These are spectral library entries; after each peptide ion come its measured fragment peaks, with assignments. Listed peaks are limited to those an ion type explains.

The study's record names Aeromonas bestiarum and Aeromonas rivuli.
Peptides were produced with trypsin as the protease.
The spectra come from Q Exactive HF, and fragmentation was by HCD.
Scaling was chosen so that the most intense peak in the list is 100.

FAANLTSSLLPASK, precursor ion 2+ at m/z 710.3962
BEGIN PEAKS
m=120.081 h=100 (imm(F))
m=402.235 h=72 (y4)
m=219.113 h=40 (b2)
m=191.118 h=36 (a2)
m=234.145 h=22 (y2)
m=129.102 h=15 (y1-H2O)
m=186.088 h=12 (int AN)
m=216.135 h=10 (y2-H2O)
m=169.097 h=9 (int PA)
m=903.515 h=8 (y9)
m=256.129 h=8 (int PAS)
m=384.226 h=7 (y4-H2O)
m=147.113 h=7 (y1)
m=257.125 h=7 (int AAN)
m=515.322 h=6 (y5)
m=200.139 h=5 (int NL-CO)
m=305.182 h=5 (y3)
m=290.150 h=5 (b3)
m=802.468 h=5 (y8)
m=130.087 h=5 (y1-NH3)
m=287.176 h=4 (y3-H2O)
m=228.135 h=4 (int NL)
m=143.081 h=4 (int AA)
m=299.172 h=4 (int ANL)
m=370.209 h=3 (int AANL)
m=517.280 h=3 (b5)
m=387.165 h=3 (b4-NH3)
m=404.194 h=3 (b4)
m=141.102 h=3 (int PA-CO)
m=158.092 h=2 (int AN-CO)
m=376.199 h=2 (a4)
m=715.432 h=2 (y7)
m=628.405 h=2 (y6)
m=389.206 h=2 (int LTSS)
m=201.122 h=1 (int SL)
END PEAKS
Estimated confidence: 0.99

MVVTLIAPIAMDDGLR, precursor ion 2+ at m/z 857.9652
BEGIN PEAKS
m=345.225 h=100 (y3)
m=231.116 h=89 (b2)
m=203.122 h=83 (a2)
m=175.119 h=48 (y1)
m=987.494 h=47 (y9)
m=460.251 h=33 (y4)
m=413.222 h=33 (b4-H2O)
m=282.182 h=30 (int IAP)
m=1058.532 h=30 (y10)
m=296.197 h=29 (int VTL-H2O)
m=215.139 h=26 (int TL)
m=1171.614 h=25 (y11)
m=201.124 h=18 (int VT)
m=187.144 h=17 (int TL-CO)
m=431.233 h=14 (b4)
m=183.113 h=14 (int VT-H2O)
m=526.309 h=13 (b5-H2O)
m=330.186 h=13 (b3)
m=328.223 h=12 (int TLI)
m=544.315 h=12 (b5)
m=199.181 h=10 (int LI-CO)
m=395.266 h=10 (int LIAP)
m=143.118 h=9 (int GL-CO)
m=197.129 h=8 (int TL-H2O)
m=777.356 h=7 (y7)
m=314.208 h=7 (int VTL)
m=171.150 h=7 (int VV-CO)
m=203.085 h=7 (int AM)
m=427.289 h=6 (int VTLI)
m=300.193 h=6 (int VVT)
m=227.175 h=5 (int LI)
m=199.146 h=5 (int VV)
m=1284.697 h=5 (y12)
m=171.112 h=5 (int GL)
END PEAKS
Estimated confidence: 0.99

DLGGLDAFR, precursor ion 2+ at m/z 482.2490
BEGIN PEAKS
m=201.124 h=100 (a2)
m=120.081 h=31 (imm(F))
m=393.225 h=18 (y3)
m=175.119 h=15 (y1)
m=735.379 h=15 (y7)
m=229.119 h=11 (b2)
m=158.093 h=5 (y1-NH3)
m=343.163 h=5 (b4)
m=322.186 h=4 (y2)
m=508.254 h=3 (y4)
END PEAKS
Estimated confidence: 0.99